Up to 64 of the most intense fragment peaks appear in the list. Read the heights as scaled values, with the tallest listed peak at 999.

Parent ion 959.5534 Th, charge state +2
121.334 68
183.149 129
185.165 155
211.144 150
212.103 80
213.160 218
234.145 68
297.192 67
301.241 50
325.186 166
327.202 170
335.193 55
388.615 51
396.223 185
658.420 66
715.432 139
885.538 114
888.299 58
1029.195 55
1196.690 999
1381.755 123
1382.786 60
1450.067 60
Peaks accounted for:
mz,ion
183.149,internal PL-28
185.165,a2
211.144,internal PL
212.103,internal NP
213.160,b2
234.145,y2
325.186,internal NPL
327.202,b3
335.193,y3
396.223,internal PLGQ
658.420,y6
715.432,y7
885.538,y9
1196.690,y12
1381.755,y14
Possible identities: {"IVNPLGQPVDGLGPILTSK": "high"}
Monoisotopic mass: 1917.0935 Da | Bond coverage: 9 of 18 | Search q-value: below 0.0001 | Protein match: ATP synthase subunit alpha (atpA, P37808) | Position in protein: 107-125 | Species: Bacillus subtilis | Order not shown by the fragments: I1-V2, P4-L5, G6-Q7, P8-D10, G11-L12, P14-L16, S18-K19

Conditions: Sample species: Bacillus subtilis subsp. subtilis str. 168. Conditions of this sample: strain: 168. Enzyme used for proteolysis: trypsin. The measurements were made on Q Exactive.